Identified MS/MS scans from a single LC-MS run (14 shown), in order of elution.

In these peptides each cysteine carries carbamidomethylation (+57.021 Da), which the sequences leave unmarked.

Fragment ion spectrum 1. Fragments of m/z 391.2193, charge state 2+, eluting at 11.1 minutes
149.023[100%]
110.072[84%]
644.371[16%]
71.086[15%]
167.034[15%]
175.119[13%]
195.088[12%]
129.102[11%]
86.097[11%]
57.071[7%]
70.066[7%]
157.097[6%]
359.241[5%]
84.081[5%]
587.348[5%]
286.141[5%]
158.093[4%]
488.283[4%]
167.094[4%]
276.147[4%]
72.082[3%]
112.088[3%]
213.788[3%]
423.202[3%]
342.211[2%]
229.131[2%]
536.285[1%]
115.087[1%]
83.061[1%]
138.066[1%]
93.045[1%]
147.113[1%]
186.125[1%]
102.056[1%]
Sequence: HGVELAR
Probability: 0.99
Lower-ranked matches: nothing close
Monoisotopic mass: 780.4242 Da
Mass error: -0.2 ppm
Backbone bonds with an ion: 6 of 6
Protein: Homoserine dehydrogenase (SAMN04488557_1552, A0A1I7NCB0)
Protein positions: 112-118
Ion assignments: 110.072 imm. H, 644.371 y6, 175.119 y1, 195.088 b2, 129.102 GV-CO internal, 86.097 imm. L/I, 157.097 GV internal, 359.241 y3, 587.348 y5, 286.141 GVE internal, 158.093 y1-NH3, 488.283 y4, 167.094 a2, 276.147 b3-H2O, 72.082 imm. V, 112.088 imm. R-NH3, 423.202 b4, 342.211 y3-NH3, 229.131 y2-NH3, 536.285 b5, 102.056 imm. E

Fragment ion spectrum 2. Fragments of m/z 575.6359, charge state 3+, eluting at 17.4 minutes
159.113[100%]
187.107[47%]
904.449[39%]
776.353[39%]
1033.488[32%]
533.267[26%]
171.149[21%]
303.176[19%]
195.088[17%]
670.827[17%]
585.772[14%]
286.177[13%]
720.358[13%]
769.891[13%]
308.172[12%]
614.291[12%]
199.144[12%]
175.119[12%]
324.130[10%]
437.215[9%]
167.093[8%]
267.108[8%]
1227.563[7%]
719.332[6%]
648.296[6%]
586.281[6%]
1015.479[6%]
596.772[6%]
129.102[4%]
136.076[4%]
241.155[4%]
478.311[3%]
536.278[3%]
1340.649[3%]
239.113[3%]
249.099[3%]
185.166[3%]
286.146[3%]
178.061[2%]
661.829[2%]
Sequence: SVVVLGHEKGADTEQR
Probability: 0.99
Lower-ranked matches: nothing close
Monoisotopic mass: 1723.8853 Da
Mass error: +0.3 ppm
Backbone bonds with an ion: 13 of 15
Protein: Acetyl-coenzyme A carboxylase carboxyl transferase subunit alpha (accA, A0A1I7NRY4)
Protein positions: 115-130
Ion assignments: 159.113 a2, 187.107 b2, 904.449 y8, 776.353 y7, 1033.488 y9, 533.267 y4, 171.149 VV-CO internal, 303.176 y2, 195.088 GH internal, 670.827 y12^2, 585.772 y10^2, 286.177 b3, 720.358 y13^2, 769.891 y14^2, 308.172 LGH internal, 614.291 y11^2, 199.144 VV internal, 175.119 y1, 324.130 GHE internal, 437.215 LGHE internal, 167.093 GH-CO internal, 267.108 HE internal, 1227.563 y11, 719.332 y6, 648.296 y5, 1015.479 y9-H2O, 1340.649 y12, 239.113 HE-CO internal, 249.099 HE-H2O internal, 286.146 y2-NH3, 661.829 y12-H2O^2

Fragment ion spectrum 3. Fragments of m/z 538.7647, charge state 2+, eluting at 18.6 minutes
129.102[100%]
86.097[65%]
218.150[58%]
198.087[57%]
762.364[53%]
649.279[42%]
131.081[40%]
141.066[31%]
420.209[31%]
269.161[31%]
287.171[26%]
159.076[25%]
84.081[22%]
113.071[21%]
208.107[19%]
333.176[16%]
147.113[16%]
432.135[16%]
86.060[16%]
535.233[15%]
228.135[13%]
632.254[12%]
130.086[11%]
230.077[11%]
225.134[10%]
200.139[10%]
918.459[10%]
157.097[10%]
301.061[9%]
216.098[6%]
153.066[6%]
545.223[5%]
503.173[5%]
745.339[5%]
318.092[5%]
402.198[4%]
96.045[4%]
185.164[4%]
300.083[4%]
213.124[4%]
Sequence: GTGVLNDSDAK
Probability: 0.99
Lower-ranked matches: nothing close
Monoisotopic mass: 1075.5146 Da
Mass error: +0.3 ppm
Backbone bonds with an ion: 9 of 10
Protein: Large ribosomal subunit protein bL35 (rpmI, A0A1I7MU68)
Protein positions: 46-56
Ion assignments: 129.102 y1-H2O, 86.097 imm. L/I, 218.150 y2, 198.087 b3-H2O, 762.364 y7, 649.279 y6, 131.081 a2, 141.066 b2-H2O, 420.209 y4, 159.076 b2, 84.081 imm. K-NH3, 333.176 y3, 147.113 y1, 432.135 NDSD internal, 535.233 y5, 228.135 LN internal, 632.254 y6-NH3, 130.086 y1-NH3, 230.077 ND internal, 200.139 y2-H2O, 918.459 y9, 157.097 GV internal, 216.098 b3, 745.339 y7-NH3, 318.092 DSD internal, 402.198 y4-H2O, 300.083 DSD-H2O internal

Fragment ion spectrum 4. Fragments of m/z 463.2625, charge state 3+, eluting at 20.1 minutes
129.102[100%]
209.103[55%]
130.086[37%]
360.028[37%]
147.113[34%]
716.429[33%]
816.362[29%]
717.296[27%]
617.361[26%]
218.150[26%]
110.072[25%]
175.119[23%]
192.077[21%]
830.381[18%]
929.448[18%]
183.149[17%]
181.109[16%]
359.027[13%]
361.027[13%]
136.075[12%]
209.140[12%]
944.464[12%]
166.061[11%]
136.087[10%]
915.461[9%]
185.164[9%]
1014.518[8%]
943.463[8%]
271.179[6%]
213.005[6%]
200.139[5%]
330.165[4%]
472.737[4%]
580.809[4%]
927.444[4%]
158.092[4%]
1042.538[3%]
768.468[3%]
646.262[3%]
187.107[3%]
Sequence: KVAMQRDDLIAK
Probability: 0.90
Lower-ranked matches: nothing close
Monoisotopic mass: 1386.7653 Da
Mass error: +0.3 ppm
Backbone bonds with an ion: 4 of 11
Protein: DNA-directed RNA polymerase subunit beta' (rpoC, A0A1I7ND08)
Protein positions: 1364-1375
Ion assignments: 129.102 y1-H2O, 130.086 y1-NH3, 147.113 y1, 218.150 y2, 944.464 b8, 200.139 y2-H2O, 472.737 b8^2, 580.809 y10^2, 927.444 b8-NH3

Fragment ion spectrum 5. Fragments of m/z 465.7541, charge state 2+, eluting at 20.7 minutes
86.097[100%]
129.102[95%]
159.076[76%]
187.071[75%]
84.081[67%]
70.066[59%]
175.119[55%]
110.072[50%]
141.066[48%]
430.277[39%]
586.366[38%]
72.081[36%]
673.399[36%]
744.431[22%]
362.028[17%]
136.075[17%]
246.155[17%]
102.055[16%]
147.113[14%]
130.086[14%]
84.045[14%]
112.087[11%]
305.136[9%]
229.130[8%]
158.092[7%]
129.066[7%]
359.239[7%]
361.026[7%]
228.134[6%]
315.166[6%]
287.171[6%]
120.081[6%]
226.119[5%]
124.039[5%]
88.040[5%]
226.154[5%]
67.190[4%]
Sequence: GEASGVAIAR
Probability: 0.99
Lower-ranked matches: nothing close
Monoisotopic mass: 929.4930 Da
Mass error: +0.6 ppm
Backbone bonds with an ion: 7 of 9
Ion assignments: 86.097 imm. L/I, 159.076 a2, 187.071 b2, 175.119 y1, 430.277 y4, 586.366 y6, 72.081 imm. V, 673.399 y7, 744.431 y8, 246.155 y2, 102.055 imm. E, 84.045 imm. E-H2O, 112.087 imm. R-NH3, 229.130 y2-NH3, 158.092 y1-NH3, 359.239 y3, 228.134 GVA internal, 315.166 ASGV internal

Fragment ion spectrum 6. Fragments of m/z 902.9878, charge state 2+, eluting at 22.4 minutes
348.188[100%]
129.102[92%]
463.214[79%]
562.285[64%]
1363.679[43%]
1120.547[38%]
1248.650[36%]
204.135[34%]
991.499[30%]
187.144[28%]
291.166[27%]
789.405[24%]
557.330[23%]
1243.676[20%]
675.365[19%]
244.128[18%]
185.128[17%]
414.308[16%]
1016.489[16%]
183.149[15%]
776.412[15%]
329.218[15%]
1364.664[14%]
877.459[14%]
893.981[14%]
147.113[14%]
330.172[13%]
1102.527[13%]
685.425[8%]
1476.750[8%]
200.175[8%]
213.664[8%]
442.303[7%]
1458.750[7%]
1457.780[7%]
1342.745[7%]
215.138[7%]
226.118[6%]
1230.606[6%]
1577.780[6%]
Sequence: KVTIDKENTTIVDGSGK
Probability: 0.99
Lower-ranked matches: nothing close
Monoisotopic mass: 1803.9578 Da
Mass error: +1.8 ppm
Backbone bonds with an ion: 15 of 16
Ion assignments: 348.188 y4, 129.102 y1-H2O, 463.214 y5, 562.285 y6, 1363.679 y13, 1120.547 y11, 1248.650 y12, 204.135 y2, 991.499 y10, 187.144 TI-CO internal, 291.166 y3, 789.405 y15^2, 557.330 b5, 1243.676 b11, 675.365 y7, 244.128 DK internal, 414.308 a4, 776.412 y8, 329.218 b3, 877.459 y9, 893.981 precursor-H2O^2, 147.113 y1, 330.172 y4-H2O, 1102.527 y11-H2O, 685.425 b6, 1476.750 y14, 200.175 a2, 442.303 b4, 1458.750 y14-H2O, 1457.780 b13, 1342.745 b12, 215.138 TI internal, 1577.780 y15

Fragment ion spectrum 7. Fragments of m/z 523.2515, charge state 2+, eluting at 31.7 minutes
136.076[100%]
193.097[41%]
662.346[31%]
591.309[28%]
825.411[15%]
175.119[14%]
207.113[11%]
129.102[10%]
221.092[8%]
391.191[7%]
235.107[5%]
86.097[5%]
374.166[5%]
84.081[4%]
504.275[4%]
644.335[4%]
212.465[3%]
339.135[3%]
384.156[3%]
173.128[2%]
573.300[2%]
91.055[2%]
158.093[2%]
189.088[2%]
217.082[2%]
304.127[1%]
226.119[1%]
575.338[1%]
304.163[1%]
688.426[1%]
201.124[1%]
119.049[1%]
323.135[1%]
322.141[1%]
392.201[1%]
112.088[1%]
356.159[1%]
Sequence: GYYASISER
Probability: 0.99
Lower-ranked matches: nothing close
Monoisotopic mass: 1044.4876 Da
Mass error: +0.8 ppm
Backbone bonds with an ion: 7 of 8
Protein: Small ribosomal subunit protein uS4 (rpsD, A0A1I7N388)
Protein positions: 60-68
Ion assignments: 136.076 imm. Y, 193.097 a2, 662.346 y6, 591.309 y5, 825.411 y7, 175.119 y1, 207.113 YA-CO internal, 221.092 b2, 391.191 y3, 235.107 YA internal, 86.097 imm. L/I, 374.166 y3-NH3, 504.275 y4, 644.335 y6-H2O, 384.156 b3, 173.128 SI-CO internal, 573.300 y5-H2O, 158.093 y1-NH3, 189.088 SE-CO internal, 217.082 SE internal, 304.127 YAS-H2O internal, 304.163 y2, 201.124 SI internal, 322.141 YAS internal, 112.088 imm. R-NH3, 356.159 a3

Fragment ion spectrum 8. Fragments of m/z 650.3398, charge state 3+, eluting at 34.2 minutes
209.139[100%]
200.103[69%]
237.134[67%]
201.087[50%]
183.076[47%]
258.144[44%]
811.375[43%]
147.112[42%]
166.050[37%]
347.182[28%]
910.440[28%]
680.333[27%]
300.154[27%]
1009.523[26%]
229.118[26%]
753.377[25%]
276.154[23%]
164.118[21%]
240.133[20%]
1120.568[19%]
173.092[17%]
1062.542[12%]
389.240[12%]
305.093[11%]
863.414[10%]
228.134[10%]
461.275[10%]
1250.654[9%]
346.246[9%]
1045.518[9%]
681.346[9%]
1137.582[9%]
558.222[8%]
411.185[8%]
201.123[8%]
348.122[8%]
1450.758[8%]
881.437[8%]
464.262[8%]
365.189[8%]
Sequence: AQAEVEAIQKQYEDAKK
Probability: 0.99
Lower-ranked matches: nothing close
Monoisotopic mass: 1947.9902 Da
Mass error: +3.8 ppm
Backbone bonds with an ion: 10 of 16
Ion assignments: 200.103 b2, 183.076 b2-NH3, 147.112 y1, 300.154 AEV internal, 1009.523 y8, 753.377 y6, 1120.568 y9-NH3, 863.414 y7-H2O, 461.275 y4, 1250.654 y10, 346.246 y3, 1137.582 y9, 1450.758 y12, 881.437 y7
Probably mixed in: HVQVSEMVIEK/2 at m/z 649.84, with 237.134 b2, 276.154 y2, 389.240 y3, 464.262 b4, 680.333 b6, 811.375 b7, 910.440 b8

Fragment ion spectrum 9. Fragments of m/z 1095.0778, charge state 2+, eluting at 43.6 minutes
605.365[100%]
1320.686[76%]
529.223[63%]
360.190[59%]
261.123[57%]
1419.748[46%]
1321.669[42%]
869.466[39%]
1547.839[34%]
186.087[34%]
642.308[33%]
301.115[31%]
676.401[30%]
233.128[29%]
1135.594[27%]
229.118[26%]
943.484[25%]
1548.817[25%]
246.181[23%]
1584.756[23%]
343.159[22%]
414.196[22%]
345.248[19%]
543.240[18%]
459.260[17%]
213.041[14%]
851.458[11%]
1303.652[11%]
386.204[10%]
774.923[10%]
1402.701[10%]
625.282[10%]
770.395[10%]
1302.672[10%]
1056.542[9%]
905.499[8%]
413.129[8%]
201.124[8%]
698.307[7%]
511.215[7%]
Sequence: VENADIKVGQTETQAPYVVK
Probability: 0.99
Lower-ranked matches: nothing close
Monoisotopic mass: 2188.1376 Da
Mass error: +1.6 ppm
Backbone bonds with an ion: 13 of 19
Protein: Methanol dehydrogenase (Cytochrome) large subunit apoprotein (SAMN04488557_2193, A0A1I7NHC5)
Protein positions: 179-198
Ion assignments: 605.365 y5, 1320.686 y12, 529.223 b5, 360.190 PYV internal, 261.123 PY internal, 1419.748 y13, 869.466 b8, 1547.839 y14, 186.087 NA internal, 642.308 b6, 301.115 NAD internal, 676.401 y6, 233.128 PY-CO internal, 1135.594 y10, 229.118 b2, 246.181 y2, 1584.756 b15, 343.159 b3, 414.196 b4, 345.248 y3, 459.260 PYVV internal, 851.458 b8-H2O, 1303.652 y12-NH3, 386.204 a4, 1402.701 y13-NH3, 625.282 b6-NH3, 770.395 b7, 1302.672 y12-H2O, 905.499 y8, 201.124 a2, 511.215 b5-H2O

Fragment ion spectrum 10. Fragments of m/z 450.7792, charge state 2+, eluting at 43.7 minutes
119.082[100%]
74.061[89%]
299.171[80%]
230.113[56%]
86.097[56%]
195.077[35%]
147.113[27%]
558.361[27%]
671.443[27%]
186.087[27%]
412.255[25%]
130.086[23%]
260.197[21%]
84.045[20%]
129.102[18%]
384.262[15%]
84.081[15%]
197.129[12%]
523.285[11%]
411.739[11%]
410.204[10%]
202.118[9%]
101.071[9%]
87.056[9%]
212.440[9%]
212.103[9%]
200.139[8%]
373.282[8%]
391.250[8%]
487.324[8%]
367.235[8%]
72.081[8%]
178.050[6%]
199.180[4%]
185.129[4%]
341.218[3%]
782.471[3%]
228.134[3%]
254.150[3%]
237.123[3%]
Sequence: TQIANLIK
Probability: 0.99
Lower-ranked matches: nothing close
Monoisotopic mass: 899.5440 Da
Mass error: -0.2 ppm
Backbone bonds with an ion: 6 of 7
Protein: Large ribosomal subunit protein uL6 (rplF, A0A1I7NCS5)
Protein positions: 70-77
Ion assignments: 74.061 a1, 299.171 IAN internal, 230.113 b2, 86.097 imm. L/I, 147.113 y1, 558.361 y5, 671.443 y6, 186.087 AN internal, 412.255 IANL internal, 130.086 y1-NH3, 260.197 y2, 84.045 imm. Q-NH3, 129.102 y1-H2O, 84.081 imm. K-NH3, 202.118 a2, 101.071 imm. Q, 87.056 imm. N, 212.103 b2-H2O, 200.139 NL-CO internal, 373.282 y3, 487.324 y4, 185.129 IA internal, 341.218 NLI internal, 782.471 y7-NH3, 228.134 NL internal

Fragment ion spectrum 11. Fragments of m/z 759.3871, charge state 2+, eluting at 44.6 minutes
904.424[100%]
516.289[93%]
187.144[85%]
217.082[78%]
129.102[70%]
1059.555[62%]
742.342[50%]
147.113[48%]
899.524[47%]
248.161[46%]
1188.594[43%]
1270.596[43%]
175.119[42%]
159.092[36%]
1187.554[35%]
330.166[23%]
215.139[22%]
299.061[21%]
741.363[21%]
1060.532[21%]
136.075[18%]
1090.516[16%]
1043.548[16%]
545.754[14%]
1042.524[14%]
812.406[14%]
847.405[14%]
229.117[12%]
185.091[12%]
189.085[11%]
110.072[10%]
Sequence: SEIECGPIRLDTK
Probability: 0.99
Lower-ranked matches: nothing close
Monoisotopic mass: 1516.7555 Da
Mass error: +2.7 ppm
Backbone bonds with an ion: 6 of 12
Protein: Winged helix family two component transcriptional regulator (HYPDE_32028, N0BD74)
Protein positions: 125-137
Ion assignments: 217.082 b2, 129.102 y1-H2O, 1059.555 y9, 147.113 y1, 899.524 y8, 248.161 y2, 1188.594 y10, 1270.596 b11, 330.166 b3, 1042.524 y9-NH3, 189.085 a2

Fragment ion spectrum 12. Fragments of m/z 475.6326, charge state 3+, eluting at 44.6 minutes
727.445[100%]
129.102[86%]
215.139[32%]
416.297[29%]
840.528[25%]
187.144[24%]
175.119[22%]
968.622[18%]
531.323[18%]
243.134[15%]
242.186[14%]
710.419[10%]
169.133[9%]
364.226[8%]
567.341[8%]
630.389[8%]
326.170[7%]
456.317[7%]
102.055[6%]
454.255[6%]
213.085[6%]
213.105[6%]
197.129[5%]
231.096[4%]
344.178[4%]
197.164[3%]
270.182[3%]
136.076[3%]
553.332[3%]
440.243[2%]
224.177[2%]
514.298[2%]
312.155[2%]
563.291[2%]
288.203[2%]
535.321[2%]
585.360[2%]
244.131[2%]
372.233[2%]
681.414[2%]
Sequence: IETIKIPVDKIR
Probability: 0.99
Lower-ranked matches: nothing close
Monoisotopic mass: 1423.8762 Da
Mass error: -0.2 ppm
Backbone bonds with an ion: 10 of 11
Ion assignments: 727.445 y6, 215.139 a2, 416.297 y3, 840.528 y7, 175.119 y1, 968.622 y8, 531.323 y4, 243.134 b2, 242.186 IK internal, 710.419 y6-NH3, 169.133 PV-CO internal, 364.226 y6^2, 630.389 y5, 326.170 b3-H2O, 456.317 TIKI internal, 102.055 imm. E, 213.085 ET-H2O internal, 197.129 PV internal, 231.096 ET internal, 344.178 b3, 553.332 PVDKI internal, 514.298 y4-NH3, 312.155 PVD internal, 288.203 y2, 585.360 b5, 244.131 DK internal, 681.414 b6-NH3

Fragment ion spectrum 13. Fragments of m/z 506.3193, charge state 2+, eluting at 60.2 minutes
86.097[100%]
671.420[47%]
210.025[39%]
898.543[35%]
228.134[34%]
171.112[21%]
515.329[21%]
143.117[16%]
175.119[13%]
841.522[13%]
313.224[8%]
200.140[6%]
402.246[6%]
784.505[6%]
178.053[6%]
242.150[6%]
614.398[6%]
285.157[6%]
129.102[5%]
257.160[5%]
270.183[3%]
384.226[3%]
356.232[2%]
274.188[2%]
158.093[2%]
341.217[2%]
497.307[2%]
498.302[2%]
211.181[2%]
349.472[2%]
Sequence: IGGLGVLQVR
Probability: 0.99
Lower-ranked matches: nothing close
Monoisotopic mass: 1010.6237 Da
Mass error: +0.4 ppm
Backbone bonds with an ion: 9 of 9
Ion assignments: 86.097 imm. L/I, 671.420 y6, 898.543 y9, 228.134 b3, 171.112 b2, 515.329 y4, 143.117 a2, 175.119 y1, 841.522 y8, 313.224 a4, 200.140 a3, 402.246 y3, 784.505 y7, 242.150 LQ internal, 614.398 y5, 285.157 GGLG internal, 257.160 y2-NH3, 270.183 LGV internal, 274.188 y2, 158.093 y1-NH3, 341.217 b4, 497.307 b6, 498.302 y4-NH3

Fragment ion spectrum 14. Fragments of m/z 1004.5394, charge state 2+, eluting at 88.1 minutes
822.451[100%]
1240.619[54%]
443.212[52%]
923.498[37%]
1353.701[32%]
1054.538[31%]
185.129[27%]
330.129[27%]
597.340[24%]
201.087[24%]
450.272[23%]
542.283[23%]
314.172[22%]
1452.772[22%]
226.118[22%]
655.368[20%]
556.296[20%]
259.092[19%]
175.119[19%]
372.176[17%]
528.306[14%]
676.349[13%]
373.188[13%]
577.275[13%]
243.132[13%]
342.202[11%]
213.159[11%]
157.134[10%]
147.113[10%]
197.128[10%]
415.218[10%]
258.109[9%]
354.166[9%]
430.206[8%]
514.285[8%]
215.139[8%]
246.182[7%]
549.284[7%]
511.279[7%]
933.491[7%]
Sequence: LAEEIVIWMTPQFGFVK
Probability: 0.99
Lower-ranked matches: nothing close
Monoisotopic mass: 2007.0540 Da
Mass error: +5.1 ppm
Backbone bonds with an ion: 13 of 16
Ion assignments: 822.451 y7, 1240.619 y10, 443.212 b4, 923.498 y8, 1353.701 y11, 1054.538 y9, 185.129 b2, 330.129 AEE internal, 597.340 y5, 201.087 AE internal, 450.272 y4, 314.172 b3, 1452.772 y12, 226.118 PQ internal, 655.368 b6, 556.296 b5, 259.092 EE internal, 372.176 EEI internal, 528.306 a5, 676.349 PQFGFV internal, 373.188 PQF internal, 577.275 PQFGF internal, 243.132 EI internal, 342.202 EIV internal, 213.159 IV internal, 157.134 a2, 147.113 y1, 415.218 a4, 354.166 EEI-H2O internal, 430.206 PQFG internal, 215.139 EI-CO internal, 246.182 y2

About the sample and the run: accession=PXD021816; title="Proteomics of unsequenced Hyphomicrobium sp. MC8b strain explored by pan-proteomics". Source organism: Hyphomicrobium sp. MC8b. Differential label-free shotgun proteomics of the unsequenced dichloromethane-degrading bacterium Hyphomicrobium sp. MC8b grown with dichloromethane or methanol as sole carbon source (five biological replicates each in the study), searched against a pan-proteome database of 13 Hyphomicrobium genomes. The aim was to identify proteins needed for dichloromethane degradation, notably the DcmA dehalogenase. Sample conditions: strain: MC8b; material: cells; medium: mineral minimal medium; time: exponential phase; genome: PRJEB40967. The peptides result from digestion with trypsin. Spectra were acquired on Q Exactive HF.